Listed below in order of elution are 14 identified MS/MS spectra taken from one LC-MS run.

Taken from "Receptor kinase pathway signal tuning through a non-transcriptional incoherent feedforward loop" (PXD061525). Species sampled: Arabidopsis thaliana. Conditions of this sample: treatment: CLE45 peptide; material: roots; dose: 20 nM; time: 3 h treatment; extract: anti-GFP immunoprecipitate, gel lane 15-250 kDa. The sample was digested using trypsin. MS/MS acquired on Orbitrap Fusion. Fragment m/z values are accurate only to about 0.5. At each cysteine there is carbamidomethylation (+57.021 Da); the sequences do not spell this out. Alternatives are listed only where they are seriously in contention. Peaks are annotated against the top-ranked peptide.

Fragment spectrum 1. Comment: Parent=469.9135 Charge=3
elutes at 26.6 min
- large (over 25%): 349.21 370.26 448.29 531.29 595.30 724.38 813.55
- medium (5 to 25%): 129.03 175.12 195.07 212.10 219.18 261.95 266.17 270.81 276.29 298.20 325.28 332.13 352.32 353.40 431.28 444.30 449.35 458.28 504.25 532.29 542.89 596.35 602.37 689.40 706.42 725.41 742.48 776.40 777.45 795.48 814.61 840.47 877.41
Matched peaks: y1 = 175.12, y5^2 = 298.20, y3-NH3 = 332.13, y3 = 349.21, b3-H2O = 352.32, b3 = 370.26, y4-NH3 = 431.28, y4 = 448.29, y5 = 595.30, y5 isotope = 596.35, b7-H2O = 724.38, b7-H2O isotope = 725.41, b7 = 742.48, b8-H2O = 795.48, b8 = 813.55, b8 isotope = 814.61, y8 = 840.47
Suggested sequence: KIQPTSSAM(+15.99)VSSR
Certainty: 0.99
Order taken from the database: K1-Q3, P4-T5

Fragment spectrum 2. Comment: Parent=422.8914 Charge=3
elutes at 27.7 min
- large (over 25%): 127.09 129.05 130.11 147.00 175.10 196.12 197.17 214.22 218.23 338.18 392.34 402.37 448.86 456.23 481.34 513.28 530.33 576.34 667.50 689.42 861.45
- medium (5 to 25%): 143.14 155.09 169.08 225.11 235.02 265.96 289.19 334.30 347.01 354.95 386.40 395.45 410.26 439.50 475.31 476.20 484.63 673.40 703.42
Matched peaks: y1-H2O = 129.05, y1 = 147.00, a2 = 214.22, y2 = 218.23, b2-NH3 = 225.11, y5^2 = 265.96, y3 = 289.19, y6^2 = 334.30, b4-H2O = 338.18, y4 = 402.37, y8^2 = 456.23, y9^2 = 484.63, y10^2 = 513.28, y5 = 530.33, y6 = 667.50
Suggested sequence: QIGGPM(+15.99)HQLAAK
Certainty: 0.99
Order taken from the database: Q1-I2, P5-M6

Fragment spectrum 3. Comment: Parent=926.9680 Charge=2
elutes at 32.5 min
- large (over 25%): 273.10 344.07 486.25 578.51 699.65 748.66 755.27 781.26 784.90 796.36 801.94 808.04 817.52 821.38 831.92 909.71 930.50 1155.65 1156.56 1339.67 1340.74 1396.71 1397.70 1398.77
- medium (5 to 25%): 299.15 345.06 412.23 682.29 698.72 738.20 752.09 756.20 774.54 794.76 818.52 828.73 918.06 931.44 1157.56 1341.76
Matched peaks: b3 = 273.10, b4 = 344.07, a6 = 486.25, y11^2 = 578.51, y14^2 = 698.72, y15^2 = 755.27, y8 = 817.52, y8 isotope = 818.52, parent-H2O^2 = 918.06, y9 = 930.50, y11 = 1155.65, y13 = 1339.67, y13 isotope = 1340.74, y14 = 1396.71, y14 isotope = 1397.70
Suggested sequence: SANAIGPSPQINNNTAAGR
Certainty: 0.90
Order taken from the database: S1-N3, P7-S8, P9-Q10, N12-R19

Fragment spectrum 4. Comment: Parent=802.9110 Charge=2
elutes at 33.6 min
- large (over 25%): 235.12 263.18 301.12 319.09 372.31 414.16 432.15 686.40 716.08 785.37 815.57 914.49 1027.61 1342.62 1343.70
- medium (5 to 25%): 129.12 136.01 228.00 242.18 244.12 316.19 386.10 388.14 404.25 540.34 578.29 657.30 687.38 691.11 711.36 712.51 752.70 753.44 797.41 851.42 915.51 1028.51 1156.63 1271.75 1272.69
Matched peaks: y1-H2O = 129.12, a2 = 235.12, b2 = 263.18, b3-H2O = 316.19, b5 = 578.29, y6 = 686.40, y6 isotope = 687.38, y7-H2O = 797.41, y7 = 815.57, y8 = 914.49, y8 isotope = 915.51, y9 = 1027.61, y9 isotope = 1028.51, y10 = 1156.63, y11 = 1271.75, y11 isotope = 1272.69, y12 = 1342.62, y12 isotope = 1343.70
Suggested sequence: YVADEIVEPEANKK
Certainty: 0.99
Order taken from the database: Y1-V2, P9-K14

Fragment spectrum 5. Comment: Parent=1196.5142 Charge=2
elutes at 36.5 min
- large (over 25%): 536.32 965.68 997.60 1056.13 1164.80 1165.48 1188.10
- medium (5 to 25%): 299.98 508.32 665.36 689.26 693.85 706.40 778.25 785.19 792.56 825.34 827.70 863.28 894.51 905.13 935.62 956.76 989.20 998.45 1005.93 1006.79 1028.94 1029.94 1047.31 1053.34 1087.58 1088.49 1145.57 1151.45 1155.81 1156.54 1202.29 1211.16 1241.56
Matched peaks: b3 = 299.98, a5 = 508.32, b5 = 536.32, b6 = 665.36, y5 = 689.26, b9 = 894.51, y16^2 = 997.60, y17^2 = 1047.31, y8 = 1151.45, b12 = 1241.56
Suggested sequence: IGEVHEGTATMDWM(+15.99)EQEQER
Certainty: 0.90
Order taken from the database: I1-E3, G7-A9, T10-D12, W13-E15, Q16-R20

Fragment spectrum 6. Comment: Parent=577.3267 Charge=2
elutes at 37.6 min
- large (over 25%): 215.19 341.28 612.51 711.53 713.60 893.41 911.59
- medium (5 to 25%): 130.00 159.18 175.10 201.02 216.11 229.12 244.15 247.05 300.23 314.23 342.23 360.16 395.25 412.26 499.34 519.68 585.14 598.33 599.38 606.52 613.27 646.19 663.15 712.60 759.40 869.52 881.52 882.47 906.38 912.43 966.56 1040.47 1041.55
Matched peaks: a2 = 215.19, y2 = 244.15, b3 = 314.23, y3 = 341.28, y4-NH3 = 395.25, y4 = 412.26, y5 = 499.34, y6 = 612.51, y7 = 711.53, y7 isotope = 712.60, y9 = 911.59, y9 isotope = 912.43, y10 = 1040.47, y10 isotope = 1041.55
Suggested sequence: IEAEVLSAPPK
Certainty: 0.99
Order taken from the database: P10-K11

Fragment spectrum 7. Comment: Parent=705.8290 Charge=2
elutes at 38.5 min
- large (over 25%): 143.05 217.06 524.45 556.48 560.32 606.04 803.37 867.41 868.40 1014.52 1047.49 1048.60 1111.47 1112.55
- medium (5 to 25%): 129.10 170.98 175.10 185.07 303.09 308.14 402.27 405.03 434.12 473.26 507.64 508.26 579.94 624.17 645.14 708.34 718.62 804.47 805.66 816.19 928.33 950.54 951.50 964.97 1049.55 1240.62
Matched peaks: a2 = 143.05, b2 = 170.98, y1 = 175.10, y2 = 303.09, y3 = 402.27, y7^2 = 434.12, y4 = 473.26, y8^2 = 507.64, y9^2 = 556.48, y5 = 560.32, y7 = 867.41, y7 isotope = 868.40, y8 = 1014.52, y9 = 1111.47, y9 isotope = 1112.55, y10 = 1240.62
Suggested sequence: GIEPFCM(+15.99)SAVQR
Certainty: 0.99
Order taken from the database: G1-I2, C6-M7

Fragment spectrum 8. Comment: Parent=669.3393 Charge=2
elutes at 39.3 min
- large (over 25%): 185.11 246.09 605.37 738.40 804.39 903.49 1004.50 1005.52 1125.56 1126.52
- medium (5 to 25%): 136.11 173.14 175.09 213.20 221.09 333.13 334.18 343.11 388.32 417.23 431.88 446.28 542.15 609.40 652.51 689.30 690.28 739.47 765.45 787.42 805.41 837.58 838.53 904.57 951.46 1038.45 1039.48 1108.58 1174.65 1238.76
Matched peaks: y1 = 175.09, b2 = 221.09, y2 = 246.09, b3 = 334.18, y3-H2O = 343.11, b4-H2O = 417.23, y6 = 689.30, y6 isotope = 690.28, y7-NH3 = 787.42, y7 = 804.39, y7 isotope = 805.41, y8 = 903.49, y8 isotope = 904.57, y9 = 1004.50, y9 isotope = 1005.52, y11 = 1174.65
Suggested sequence: YGLTVDNTIDAR
Certainty: 0.99
Order taken from the database: N7-D10

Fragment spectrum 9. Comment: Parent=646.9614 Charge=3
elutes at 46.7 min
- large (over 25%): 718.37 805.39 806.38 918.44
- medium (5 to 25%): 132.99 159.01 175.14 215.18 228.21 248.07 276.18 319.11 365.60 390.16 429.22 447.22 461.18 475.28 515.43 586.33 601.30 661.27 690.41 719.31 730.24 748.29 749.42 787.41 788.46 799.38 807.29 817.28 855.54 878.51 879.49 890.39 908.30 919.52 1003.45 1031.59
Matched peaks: y1 = 175.14, b2 = 215.18, b9^2 = 461.18, b6 = 601.30, b7-H2O = 730.24, b7 = 748.29, b8-H2O = 787.41, b8-H2O isotope = 788.46, b8 = 805.39, b8 isotope = 806.38, b16^2 = 817.28
Suggested sequence: TLESLGFGDGSPSCQPMR
Certainty: 0.90
Order taken from the database: T1-L2, E3-G6, G10-P16

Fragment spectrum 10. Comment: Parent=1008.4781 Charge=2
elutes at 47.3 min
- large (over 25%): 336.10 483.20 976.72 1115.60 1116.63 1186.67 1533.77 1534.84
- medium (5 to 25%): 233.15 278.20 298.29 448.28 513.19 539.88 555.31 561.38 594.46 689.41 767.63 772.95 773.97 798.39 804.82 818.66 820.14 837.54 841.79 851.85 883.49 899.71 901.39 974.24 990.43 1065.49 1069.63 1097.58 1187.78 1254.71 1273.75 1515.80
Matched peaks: b3 = 336.10, y4 = 448.28, b4 = 483.20, y5 = 561.38, y7 = 689.41, y15^2 = 767.63, y8 = 818.66, b8-H2O = 883.49, b8 = 901.39, y11-H2O = 1097.58, y11 = 1115.60, y11 isotope = 1116.63, y12 = 1186.67, y12 isotope = 1187.78, y13 = 1273.75, y15-H2O = 1515.80, y15 = 1533.77, y15 isotope = 1534.84
Suggested sequence: MGFM(+15.99)PYSAPAEEGAISTLK
Certainty: 0.98
Order taken from the database: M1-F3, P5-Y6, P9-E11, G13-A14, S16-K19

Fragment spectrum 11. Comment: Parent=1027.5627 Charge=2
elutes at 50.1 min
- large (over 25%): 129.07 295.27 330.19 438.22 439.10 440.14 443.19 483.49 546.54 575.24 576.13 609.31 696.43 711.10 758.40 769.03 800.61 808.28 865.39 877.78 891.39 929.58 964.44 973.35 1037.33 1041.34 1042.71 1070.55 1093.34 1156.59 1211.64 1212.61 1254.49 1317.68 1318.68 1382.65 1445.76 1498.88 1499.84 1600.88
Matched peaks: y1-H2O = 129.07, y3-NH3 = 330.19, b5-NH3 = 438.22, y5 = 575.24, y15^2 = 800.61, y9 = 1041.34, y11 = 1211.64, y14 = 1498.88, y14 isotope = 1499.84
Suggested sequence: GGINLTSTVAVTHLDLDTVK
Certainty: 0.90
Order taken from the database: G1-L5, S7-V9, A10-V11, T12-D15, L16-K20

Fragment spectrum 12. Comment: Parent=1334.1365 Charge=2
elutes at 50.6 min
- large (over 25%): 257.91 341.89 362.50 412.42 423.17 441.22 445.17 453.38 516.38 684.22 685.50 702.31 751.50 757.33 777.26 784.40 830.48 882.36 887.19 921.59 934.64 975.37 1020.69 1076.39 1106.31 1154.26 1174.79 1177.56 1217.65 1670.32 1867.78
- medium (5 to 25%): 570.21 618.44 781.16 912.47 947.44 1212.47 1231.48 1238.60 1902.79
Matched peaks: b2 = 257.91, b4-NH3 = 441.22, b5-NH3 = 570.21, y5-H2O = 618.44, b6-H2O = 684.22, b6 = 702.31, y6 = 751.50, y14^2 = 777.26, b7-NH3 = 784.40, y8 = 921.59, y9 = 1020.69, b11-NH3 = 1212.47, y11 = 1238.60
Suggested sequence: QETVEDVPCGNTVAM(+15.99)VGLDQFITK
Certainty: 0.90
Order taken from the database: Q1-E2, T3-D6, V7-G10, N11-V13, A14-M15, G17-L18, D19-K24

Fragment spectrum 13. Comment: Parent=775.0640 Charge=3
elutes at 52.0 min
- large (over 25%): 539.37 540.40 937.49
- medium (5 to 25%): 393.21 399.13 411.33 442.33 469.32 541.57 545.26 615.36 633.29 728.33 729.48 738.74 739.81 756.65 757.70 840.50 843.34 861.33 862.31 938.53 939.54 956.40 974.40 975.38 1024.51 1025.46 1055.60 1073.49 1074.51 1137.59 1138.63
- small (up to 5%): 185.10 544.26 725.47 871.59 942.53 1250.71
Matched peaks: b2-H2O = 185.10, y4 = 442.33, y9^2 = 469.32, y5 = 539.37, y5 isotope = 540.40, b6-H2O = 615.36, b6 = 633.29, y7 = 725.47, b7-H2O = 728.33, y8 = 840.50, b8-H2O = 843.34, b8 = 861.33, b8 isotope = 862.31, y9 = 937.49, y9 isotope = 938.53, b9-H2O = 956.40, b9 = 974.40, b9 isotope = 975.38, y10 = 1024.51, y10 isotope = 1025.46, b10-H2O = 1055.60, b10 = 1073.49, b10 isotope = 1074.51, y11 = 1137.59, y11 isotope = 1138.63, y12 = 1250.71
Suggested sequence: MADDAELDLVILSPDADPPVVK
Certainty: 0.99
Order taken from the database: M1-E6, L7-D8, A16-D17, P19-K22

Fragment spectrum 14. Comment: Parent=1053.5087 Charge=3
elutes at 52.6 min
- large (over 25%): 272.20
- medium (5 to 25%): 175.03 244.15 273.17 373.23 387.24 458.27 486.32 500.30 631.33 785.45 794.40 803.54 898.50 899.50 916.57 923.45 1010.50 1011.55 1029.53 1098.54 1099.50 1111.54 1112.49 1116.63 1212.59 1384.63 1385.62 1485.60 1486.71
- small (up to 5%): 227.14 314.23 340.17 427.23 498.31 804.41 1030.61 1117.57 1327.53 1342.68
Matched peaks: y1 = 175.03, b3-NH3 = 227.14, b3 = 244.15, y2 = 272.20, b4 = 373.23, y3 = 387.24, a5 = 458.27, b5 = 486.32, y4 = 500.30, y5 = 631.33, b8-H2O = 785.45, y6 = 794.40, b8 = 803.54, b8 isotope = 804.41, b9-H2O = 898.50, b9-H2O isotope = 899.50, y7 = 923.45, y8 = 1010.50, b10 = 1029.53, b10 isotope = 1030.61, b11-H2O = 1098.54, y9 = 1111.54, y9 isotope = 1112.49, b11 = 1116.63, b11 isotope = 1117.57, y10 = 1212.59, y11 = 1327.53, b13 = 1342.68, y12 = 1384.63, y12 isotope = 1385.62, y13 = 1485.60, y13 isotope = 1486.71
Suggested sequence: SGVEITDTILSPEIAFTGDTTSEYMLDPR
Certainty: 0.99
Order taken from the database: S1-V3, T6-T8, P12-E13, I14-F16